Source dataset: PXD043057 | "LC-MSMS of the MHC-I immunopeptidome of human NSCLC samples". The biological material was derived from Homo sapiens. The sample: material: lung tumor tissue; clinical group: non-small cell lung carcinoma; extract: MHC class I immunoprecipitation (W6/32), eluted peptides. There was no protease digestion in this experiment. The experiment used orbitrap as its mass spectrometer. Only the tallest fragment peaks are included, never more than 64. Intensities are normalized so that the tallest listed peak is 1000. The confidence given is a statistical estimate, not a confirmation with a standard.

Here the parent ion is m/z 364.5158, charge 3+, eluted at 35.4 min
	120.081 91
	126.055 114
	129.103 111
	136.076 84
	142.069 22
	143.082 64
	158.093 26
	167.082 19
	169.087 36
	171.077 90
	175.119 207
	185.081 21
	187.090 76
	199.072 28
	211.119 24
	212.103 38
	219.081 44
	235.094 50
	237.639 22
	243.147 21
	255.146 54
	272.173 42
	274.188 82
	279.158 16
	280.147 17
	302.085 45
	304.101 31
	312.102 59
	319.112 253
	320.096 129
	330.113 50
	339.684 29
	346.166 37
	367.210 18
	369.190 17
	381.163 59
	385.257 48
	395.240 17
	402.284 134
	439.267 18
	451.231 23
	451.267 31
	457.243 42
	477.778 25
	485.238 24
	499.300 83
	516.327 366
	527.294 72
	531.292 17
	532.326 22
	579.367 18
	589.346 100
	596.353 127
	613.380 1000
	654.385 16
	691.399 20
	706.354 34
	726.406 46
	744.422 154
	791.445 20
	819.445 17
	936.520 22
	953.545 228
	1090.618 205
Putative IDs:
- ESMMPNKVR - near certain, 99%
Mods: none
Chemical formula: C44H78N14O14S2
Calculated monoisotopic mass: 1090.5263 Da
Mass error: -0.7 ppm
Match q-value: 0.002
Neutral mass: 1090.526 Da
Annotation: 158.093 is y1-NH3; 175.119 is y1; 199.072 is b2-H2O; 212.103 is internal PN; 219.081 is internal SM; 243.147 is internal NK; 274.188 is y2; 330.113 is b3-H2O; 385.257 is y3-NH3; 402.284 is y3; 439.267 is internal PNKV; 499.300 is y4-NH3; 516.327 is y4; 596.353 is y5-NH3; 613.380 is y5; 744.422 is y6